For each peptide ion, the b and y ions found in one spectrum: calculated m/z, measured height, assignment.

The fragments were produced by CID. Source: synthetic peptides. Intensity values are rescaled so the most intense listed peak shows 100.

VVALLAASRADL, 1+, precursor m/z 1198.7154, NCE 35
383.265	1	b4+
474.267	1	y4+
496.349	1	b5+
561.299	1	y5+
567.386	2	b6+
632.336	1	y6+
638.424	2	b7+
703.373	2	y7+
725.456	1	b8+
816.457	1	y8+
881.557	10	b9+
929.541	1	y9+
952.594	6	b10+
1000.579	1	y10+
1067.621	100	b11+
1099.647	1	y11+

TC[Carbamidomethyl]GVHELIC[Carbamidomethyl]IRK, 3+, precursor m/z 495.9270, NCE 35
147.113	1	y1+
152.111	1	y2++
208.653	1	y3++
262.086	8	b2+
278.121	1	b5++
288.668	2	y4++
303.214	1	y2+
319.107	1	b3+
342.642	2	b6++
345.210	2	y5++
399.184	2	b7++
401.752	3	y6++
416.298	3	y3+
418.175	1	b4+
455.726	2	b8++
466.273	3	y7++
534.803	6	y8++
535.742	6	b9++
555.234	1	b5+
576.329	9	y4+
584.337	5	y9++
592.284	1	b10++
612.848	100	y10++
670.334	4	b11++
684.277	4	b6+
689.413	4	y5+
692.863	16	y11++
797.361	2	b7+
802.497	2	y6+
910.445	1	b8+
931.539	1	y7+
1068.598	1	y8+
1070.476	1	b9+
1167.667	1	y9+
1183.560	1	b10+

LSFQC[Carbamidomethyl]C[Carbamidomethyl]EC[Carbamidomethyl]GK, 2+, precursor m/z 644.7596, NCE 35
201.123	3	b2+
204.134	5	y2+
327.123	46	y5++
348.192	1	b3+
364.165	33	y3+
407.138	2	y6++
471.167	11	y7++
476.250	12	b4+
493.208	24	y4+
544.702	100	y8++
588.218	23	y9++
636.281	32	b5+
653.238	20	y5+
796.312	7	b6+
813.269	71	y6+
925.354	9	b7+
941.327	32	y7+
1085.385	5	b8+
1088.396	14	y8+
1142.406	3	b9+
1175.428	6	y9+

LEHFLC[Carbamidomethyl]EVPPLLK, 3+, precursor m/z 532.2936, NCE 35
187.144	1	y3++
235.670	1	y4++
243.134	1	b2+
260.197	1	y2+
264.134	1	b4++
284.197	13	y5++
320.676	1	b5++
333.731	4	y6++
373.281	1	y3+
380.193	1	b3+
398.252	1	y7++
400.692	6	b6++
465.213	40	b7++
470.334	4	y4+
478.268	7	y8++
514.747	77	b8++
527.261	1	b4+
563.273	1	b9++
567.386	100	y5+
608.344	1	y10++
611.800	1	b10++
640.345	5	b5+
666.455	10	y6+
668.342	2	b11++
676.873	1	y11++
724.884	3	b12++
741.395	1	y12++
795.497	10	y7+
800.376	3	b6+
929.419	13	b7+
955.528	1	y8+
1028.487	5	b8+
1125.540	1	b9+
1352.740	1	y11+

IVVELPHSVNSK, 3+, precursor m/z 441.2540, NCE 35
147.113	1	y1+
213.160	9	b2+
224.132	1	y4++
234.145	1	y2+
267.648	1	y5++
312.228	1	b3+
336.177	1	y6++
348.188	1	y3+
384.704	1	y7++
394.737	1	b7++
447.256	1	y4+
505.767	3	y9++
534.288	1	y5+
544.809	1	b10++
554.355	1	b5+
555.301	100	y10++
588.325	1	b11++
604.835	8	y11++
651.408	1	b6+
671.347	1	y6+
768.400	2	y7+
788.466	1	b7+
881.484	1	y8+
1010.527	1	y9+

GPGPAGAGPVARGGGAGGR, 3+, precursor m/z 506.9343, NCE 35
155.081	3	b2+
175.119	1	y1+
209.114	1	y5++
212.103	6	b3+
232.140	1	y2+
266.135	1	y7++
289.162	1	y3+
309.156	2	b4+
344.186	1	y8++
360.199	1	y4+
379.704	2	y9++
380.193	19	b5+
417.220	3	y5+
429.239	2	y10++
474.242	11	y6+
477.765	15	y11++
494.770	11	b12++
506.276	1	y12++
523.281	1	b13++
531.263	7	y7+
541.794	35	y13++
551.791	2	b14++
565.273	3	b8+
570.305	100	y14++
580.302	1	b15++
605.824	27	y15++
644.331	2	b17++
654.350	34	y16++
662.326	2	b9+
672.842	2	b18++
682.861	93	y17++
731.387	3	y18++
758.402	1	y9+
761.394	1	b10+
832.431	1	b11+
857.470	1	y10+
1045.554	1	b13+

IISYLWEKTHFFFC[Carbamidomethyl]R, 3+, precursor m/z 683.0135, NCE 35
227.175	3	b2+
314.207	1	b3+
315.147	1	y4++
335.150	1	y2+
388.681	1	y5++
457.211	2	y6++
477.271	3	b4+
482.218	2	y3+
507.734	2	y7++
517.289	1	b8++
590.355	2	b5+
629.286	7	y4+
636.303	11	y9++
636.343	11	b10++
709.877	2	b11++
729.343	14	y10++
776.355	7	y5+
776.434	7	b6+
783.411	2	b12++
785.885	15	y11++
867.417	11	y12++
905.477	1	b7+
910.932	100	y13++
913.414	4	y6+
967.475	5	y14++
1014.461	2	y7+
1033.572	2	b8+
1134.619	2	b9+
1142.556	1	y8+
1271.599	1	y9+
1271.678	1	b10+
1457.678	1	y10+

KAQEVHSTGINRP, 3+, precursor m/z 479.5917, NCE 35
200.139	4	b2+
229.124	2	b4++
250.153	1	y4++
272.172	3	y2+
328.198	2	b3+
329.188	5	y6++
347.188	44	b6++
372.704	8	y7++
386.215	12	y3+
390.704	21	b7++
441.227	37	b8++
441.233	37	y8++
457.241	30	b4+
490.767	31	y9++
499.299	8	y4+
526.280	7	b10++
555.289	10	y10++
556.309	53	b5+
556.320	53	y5+
583.302	2	b11++
619.318	19	y11++
654.836	100	y12++
657.368	28	y6+
661.352	12	b12++
693.368	12	b6+
744.400	41	y7+
780.400	1	b7+
881.448	4	b8+
881.459	4	y8+
980.527	1	y9+
1109.570	1	y10+

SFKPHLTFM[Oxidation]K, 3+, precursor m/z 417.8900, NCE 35
147.113	2	y1+
182.105	1	b3++
221.112	1	y3++
235.108	14	b2+
271.636	1	y4++
294.148	2	y2+
299.161	14	b5++
328.178	11	y5++
355.703	10	b6++
363.203	9	b3+
396.707	100	y6++
406.227	10	b7++
441.217	10	y3+
445.234	16	y7++
460.255	1	b4+
479.761	3	b8++
509.281	36	y8++
542.264	29	y4+
553.279	9	b9++
582.815	8	y9++
597.314	20	b5+
655.348	12	y5+
710.398	1	b6+
792.407	3	y6+
811.446	1	b7+
889.460	2	y7+
958.515	1	b8+

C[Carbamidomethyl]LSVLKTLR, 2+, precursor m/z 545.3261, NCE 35
175.119	11	y1+
259.176	1	y4++
274.122	18	b2+
288.203	5	y2+
315.719	3	y5++
351.204	3	b6++
361.154	20	b3+
365.253	2	y6++
389.251	23	y3+
408.769	23	y7++
458.270	6	b8++
460.222	6	b4+
465.311	8	y8++
517.346	62	y4+
573.307	6	b5+
630.430	50	y5+
701.401	4	b6+
729.498	27	y6+
802.449	4	b7+
816.530	100	y7+
915.533	10	b8+
929.614	1	y8+

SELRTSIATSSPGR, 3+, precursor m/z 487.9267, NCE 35
165.100	3	y3++
175.119	11	y1+
208.616	1	y4++
217.082	13	b2+
232.140	1	y2+
252.132	2	y5++
294.161	5	b5++
302.656	17	y6++
329.193	100	y3+
330.166	10	b3+
337.677	6	b6++
338.175	16	y7++
394.219	29	b7++
394.717	29	y8++
416.225	62	y4+
429.738	48	b8++
438.233	4	y9++
480.261	21	b9++
486.267	1	b4+
503.257	55	y5+
523.777	31	b10++
567.293	25	b11++
587.315	7	b5+
604.305	42	y6+
623.349	21	y12++
644.331	4	b13++
674.347	16	b6+
675.342	28	y7+
787.431	35	b7+
788.426	17	y8+
858.468	17	b8+
875.458	1	y9+
959.516	1	b9+
1046.548	1	b10+
1133.580	1	b11+